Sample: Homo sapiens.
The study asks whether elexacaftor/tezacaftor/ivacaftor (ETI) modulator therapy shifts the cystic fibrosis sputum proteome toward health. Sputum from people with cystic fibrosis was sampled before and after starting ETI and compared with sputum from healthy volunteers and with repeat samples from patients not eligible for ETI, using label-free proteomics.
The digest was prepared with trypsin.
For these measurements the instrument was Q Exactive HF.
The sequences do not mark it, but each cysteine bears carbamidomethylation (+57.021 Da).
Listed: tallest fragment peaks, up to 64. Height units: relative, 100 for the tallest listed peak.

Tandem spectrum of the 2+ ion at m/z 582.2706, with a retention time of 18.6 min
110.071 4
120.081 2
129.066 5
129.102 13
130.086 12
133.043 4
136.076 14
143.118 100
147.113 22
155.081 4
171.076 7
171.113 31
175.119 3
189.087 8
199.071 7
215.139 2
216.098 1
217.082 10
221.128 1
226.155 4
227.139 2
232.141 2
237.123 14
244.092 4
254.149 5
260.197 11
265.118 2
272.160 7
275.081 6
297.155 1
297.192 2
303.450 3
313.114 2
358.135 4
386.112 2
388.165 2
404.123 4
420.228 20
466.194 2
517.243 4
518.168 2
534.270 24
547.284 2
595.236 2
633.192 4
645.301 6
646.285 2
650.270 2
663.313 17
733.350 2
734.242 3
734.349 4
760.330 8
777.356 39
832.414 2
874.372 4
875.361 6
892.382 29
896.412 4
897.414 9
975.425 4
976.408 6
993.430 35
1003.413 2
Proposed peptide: GLTDNENCLK (99%)
Mods: only the fixed ones
Chemical formula: C46H78N14O19S
Precursor error: -1.9 ppm
Share of listed intensity explained: 81%
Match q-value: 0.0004
Neutral mass: 1162.527 Da
Order not shown by the fragments: G1-L2
Fragment matches:
| m/z | ion |
|---|---|
| 129.102 | y1-H2O |
| 130.086 | y1-NH3 |
| 133.043 | immonium C(cam) |
| 143.118 | a2 |
| 147.113 | y1 |
| 171.113 | b2 |
| 189.087 | internal TD-CO |
| 199.071 | internal TD-H2O |
| 215.139 | internal LT |
| 216.098 | internal NE-CO |
| 217.082 | internal TD |
| 244.092 | internal NE |
| 254.149 | b3-H2O |
| 260.197 | y2 |
| 272.160 | b3 |
| 275.081 | internal NC |
| 358.135 | internal NEN |
| 386.112 | internal ENC-H2O |
| 388.165 | internal NCL |
| 404.123 | internal ENC |
| 420.228 | y3 |
| 517.243 | y4-NH3 |
| 518.168 | internal NENC |
| 534.270 | y4 |
| 645.301 | y5-H2O |
| 646.285 | y5-NH3 |
| 663.313 | y5 |
| 760.330 | y6-NH3 |
| 777.356 | y6 |
| 874.372 | y7-H2O |
| 875.361 | y7-NH3 |
| 892.382 | y7 |
| 975.425 | y8-H2O |
| 976.408 | y8-NH3 |
| 993.430 | y8 |